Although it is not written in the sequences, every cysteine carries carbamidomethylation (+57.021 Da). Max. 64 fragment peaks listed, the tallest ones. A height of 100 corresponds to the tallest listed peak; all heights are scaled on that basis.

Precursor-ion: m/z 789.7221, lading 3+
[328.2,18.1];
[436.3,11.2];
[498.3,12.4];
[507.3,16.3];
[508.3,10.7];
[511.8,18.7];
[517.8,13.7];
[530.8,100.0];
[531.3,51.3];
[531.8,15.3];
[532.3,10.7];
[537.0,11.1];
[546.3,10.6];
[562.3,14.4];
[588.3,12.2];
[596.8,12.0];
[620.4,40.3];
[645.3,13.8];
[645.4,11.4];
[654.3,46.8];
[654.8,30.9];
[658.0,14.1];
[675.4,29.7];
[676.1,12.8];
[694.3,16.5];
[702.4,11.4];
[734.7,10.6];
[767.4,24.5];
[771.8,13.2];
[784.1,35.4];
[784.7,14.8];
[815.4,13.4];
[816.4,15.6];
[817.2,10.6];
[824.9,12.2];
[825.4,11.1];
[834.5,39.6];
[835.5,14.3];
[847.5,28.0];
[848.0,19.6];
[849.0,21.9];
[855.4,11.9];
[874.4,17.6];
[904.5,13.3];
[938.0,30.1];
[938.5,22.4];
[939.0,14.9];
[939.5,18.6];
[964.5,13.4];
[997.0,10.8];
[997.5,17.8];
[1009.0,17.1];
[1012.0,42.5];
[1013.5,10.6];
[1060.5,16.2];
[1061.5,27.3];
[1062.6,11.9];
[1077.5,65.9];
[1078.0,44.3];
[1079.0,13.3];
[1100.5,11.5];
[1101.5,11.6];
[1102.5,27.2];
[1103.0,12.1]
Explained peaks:
  507.3 y4
  620.4 y5
  834.5 y7
  1060.5 y9
  530.8 y9^2
  938.0 y17^2
  1012.0 y18^2
  1077.5 y19^2
  517.8 b9^2
  546.3 b10^2
  596.8 b11^2
  654.3 b12^2
  767.4 b14^2
  824.9 b15^2
  874.4 b16^2
  1009.0 b18^2
  1101.5 b20^2
  328.2 b3-H2O
  784.1 p-H2O^3
  835.5 y7 iso1
Interpretation: LTMFGEKLNGTDPEDVIRNAF (0.99)
Modified residues: none
Calculated monoisotopic mass: 2366.1576 Da
Intensity explained: 44%
Cleavages seen: 13 of 20
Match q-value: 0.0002
Measured neutral mass: 2366.144 Da
Stretches of unproven order: L1-T2, G5-N9, P13-E14, N19-A20

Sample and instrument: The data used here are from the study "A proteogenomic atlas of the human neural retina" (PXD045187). Sample from Homo sapiens. Proteogenomic atlas of the healthy human neural retina, combining long-read RNA sequencing, whole-genome sequencing and shotgun proteomics to find novel transcript and protein isoforms. Neural retina from three donors without visual impairment was digested with several proteases to maximise coverage and searched against a custom database of predicted novel open reading frames. Sample details: material: neural retina; clinical group: healthy (no visual impairment). The protease here was chymotrypsin. MS used: timsTOF Pro 2. Fragment tolerance: 0.5 m/z.